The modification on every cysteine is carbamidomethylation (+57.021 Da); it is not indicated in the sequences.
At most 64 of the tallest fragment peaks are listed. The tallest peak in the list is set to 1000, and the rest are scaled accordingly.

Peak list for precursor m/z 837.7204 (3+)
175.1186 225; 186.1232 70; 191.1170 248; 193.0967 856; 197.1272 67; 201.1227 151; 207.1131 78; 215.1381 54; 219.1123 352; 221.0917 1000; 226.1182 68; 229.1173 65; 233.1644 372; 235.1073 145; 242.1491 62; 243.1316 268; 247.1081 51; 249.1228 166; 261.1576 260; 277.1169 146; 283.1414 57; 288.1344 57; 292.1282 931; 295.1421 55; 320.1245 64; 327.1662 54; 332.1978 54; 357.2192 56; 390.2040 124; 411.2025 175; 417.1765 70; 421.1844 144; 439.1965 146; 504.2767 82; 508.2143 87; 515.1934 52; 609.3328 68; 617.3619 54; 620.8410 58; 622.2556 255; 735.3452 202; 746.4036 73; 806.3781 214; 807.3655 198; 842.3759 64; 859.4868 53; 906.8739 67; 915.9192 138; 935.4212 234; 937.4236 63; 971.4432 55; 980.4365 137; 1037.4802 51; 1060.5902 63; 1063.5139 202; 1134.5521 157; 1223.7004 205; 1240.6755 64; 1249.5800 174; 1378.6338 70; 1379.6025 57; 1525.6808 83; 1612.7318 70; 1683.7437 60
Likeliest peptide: GYAFIEFASFEDAKEALNSCNK
Certainty: almost certain
Precursor mass error: -1.2 ppm; Explained intensity: 72%; Backbone bonds with an ion: 19 of 21; Protein: Nucleolin (NCL, P19338); Location: 524-545; Neutral mass: 2510.139 Da
Fragment ions:
* 191.1170 = internal AF-CO
* 193.0967 = a2
* 207.1131 = internal YA-CO
* 215.1381 = internal IE-CO
* 219.1123 = internal AF
* 221.0917 = b2
* 235.1073 = internal YA
* 243.1316 = internal IE
* 249.1228 = internal EF-CO
* 261.1576 = y2
* 277.1169 = internal EF
* 292.1282 = b3
* 332.1978 = internal AFI
* 411.2025 = a4
* 421.1844 = y3
* 439.1965 = b4
* 508.2143 = y4
* 622.2556 = y5
* 735.3452 = y6
* 806.3781 = y7
* 842.3759 = y15++
* 915.9192 = y16++
* 935.4212 = y8
* 971.4432 = y17-H2O++
* 980.4365 = y17++
* 1037.4802 = b19-NH3++
* 1063.5139 = y9
* 1134.5521 = y10
* 1249.5800 = y11
* 1378.6338 = y12
* 1525.6808 = y13
* 1612.7318 = y14
* 1683.7437 = y15

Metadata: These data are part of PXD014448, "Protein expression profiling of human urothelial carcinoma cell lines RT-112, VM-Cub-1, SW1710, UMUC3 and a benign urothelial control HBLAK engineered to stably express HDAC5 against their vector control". Species of origin: Homo sapiens. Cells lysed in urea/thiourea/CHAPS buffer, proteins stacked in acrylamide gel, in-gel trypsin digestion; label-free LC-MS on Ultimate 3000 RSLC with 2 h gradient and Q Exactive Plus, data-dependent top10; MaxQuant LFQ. The sample: strain: RT-112; material: cultured cells; genotype: HDAC5 overexpression (lentiviral); health: urothelial carcinoma; medium: DMEM GlutaMAX with 10% fetal calf serum. The digestion used trypsin. Ions fragmented via HCD.